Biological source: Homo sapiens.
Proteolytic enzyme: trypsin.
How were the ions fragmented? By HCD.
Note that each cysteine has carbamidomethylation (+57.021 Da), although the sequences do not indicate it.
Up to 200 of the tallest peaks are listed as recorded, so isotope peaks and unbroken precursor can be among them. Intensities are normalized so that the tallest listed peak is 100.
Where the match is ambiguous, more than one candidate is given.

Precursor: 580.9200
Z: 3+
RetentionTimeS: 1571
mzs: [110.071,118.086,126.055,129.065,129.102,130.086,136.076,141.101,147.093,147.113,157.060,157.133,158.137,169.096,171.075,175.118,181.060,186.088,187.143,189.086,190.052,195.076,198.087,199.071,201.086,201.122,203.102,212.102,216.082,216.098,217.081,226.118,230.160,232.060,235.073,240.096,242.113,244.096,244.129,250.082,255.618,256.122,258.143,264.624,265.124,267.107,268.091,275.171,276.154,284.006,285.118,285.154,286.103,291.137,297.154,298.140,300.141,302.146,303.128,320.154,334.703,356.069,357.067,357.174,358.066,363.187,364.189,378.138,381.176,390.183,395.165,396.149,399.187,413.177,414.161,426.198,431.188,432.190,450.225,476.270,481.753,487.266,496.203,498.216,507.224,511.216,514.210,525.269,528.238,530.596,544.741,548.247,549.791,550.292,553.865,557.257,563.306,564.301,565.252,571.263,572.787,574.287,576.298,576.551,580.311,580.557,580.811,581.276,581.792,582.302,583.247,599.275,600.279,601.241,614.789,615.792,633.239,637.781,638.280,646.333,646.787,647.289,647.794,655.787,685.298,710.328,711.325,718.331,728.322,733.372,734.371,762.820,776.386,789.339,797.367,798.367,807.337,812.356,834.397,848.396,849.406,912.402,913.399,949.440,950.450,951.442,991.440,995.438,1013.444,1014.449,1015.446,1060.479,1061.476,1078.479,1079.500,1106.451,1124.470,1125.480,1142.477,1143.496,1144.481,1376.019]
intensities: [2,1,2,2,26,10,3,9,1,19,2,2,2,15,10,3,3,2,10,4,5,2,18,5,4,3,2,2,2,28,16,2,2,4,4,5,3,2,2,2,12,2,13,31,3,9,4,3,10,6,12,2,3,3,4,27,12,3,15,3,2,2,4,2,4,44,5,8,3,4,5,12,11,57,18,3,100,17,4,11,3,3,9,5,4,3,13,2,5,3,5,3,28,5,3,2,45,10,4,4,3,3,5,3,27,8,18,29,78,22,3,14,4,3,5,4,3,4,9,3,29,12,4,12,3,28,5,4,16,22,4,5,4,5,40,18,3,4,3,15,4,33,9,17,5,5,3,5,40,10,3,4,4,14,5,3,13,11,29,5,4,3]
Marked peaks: [(431.188, "b4"), (413.177, "b4-18"), (563.306, "y5"), (363.187, "y3"), (797.367, "y7"), (1013.444, "y9"), (912.402, "y8"), (1142.477, "y10"), (646.787, "y12-18(2+)"), (710.328, "y6"), (216.098, "b2"), (298.140, "internal PAE"), (129.102, "y1-18"), (733.372, "y7-64"), (147.113, "y1"), (198.087, "b2-18"), (414.161, "b4-17"), (798.367, "y7 iso1"), (949.440, "y9-64"), (432.190, "b4 iso1"), (728.322, "b7"), (217.081, "internal TD"), (169.096, "internal PA"), (303.128, "b3"), (848.396, "y8-64"), (599.275, "b6"), (1078.479, "y10-64"), (258.143, "y2-18"), (514.210, "internal PAETD"), (1124.470, "y10-18"), (285.118, "b3-18"), (647.289, "y12-18(2+) iso1"), (655.787, "y12(2+)"), (399.187, "y7(2+)"), (1125.480, "y10-18 iso1"), (476.270, "y4"), (276.154, "y2"), (1014.449, "y9 iso1"), (130.086, "y1-17"), (913.399, "y8 iso1"), (141.101, "internal PA-28"), (950.450, "y9-64 iso1"), (528.238, "b5"), (364.189, "y3 iso1"), (498.216, "y9-18(2+)"), (199.071, "b2-17"), (995.438, "y9-18"), (647.794, "y12-18(2+) iso2"), (734.371, "y7-64 iso1"), (235.073, "internal SM[Oxidation]"), (390.183, "y7-18(2+)"), (201.086, "internal AE"), (507.224, "y9(2+)"), (600.279, "b6 iso1"), (297.154, "internal QPA"), (849.406, "y8-64 iso1"), (189.086, "internal TD-28"), (601.241, "internal PAETDS"), (426.198, "internal QPAE"), (646.333, "y6-64"), (1015.446, "y9 iso2"), (511.216, "b5-17"), (201.122, "internal SL"), (286.103, "b3-17"), (226.118, "internal QP")]
Suggested sequence: QSSQPAETDSM[Oxidation]SLSEK
Confidence: probable
Mods: oxidation on M11
Monoisotopic mass: 1739.7520 Da
Matched intensity: 63%
Taxon: Homo sapiens
Stretches of unproven order: Q1-S2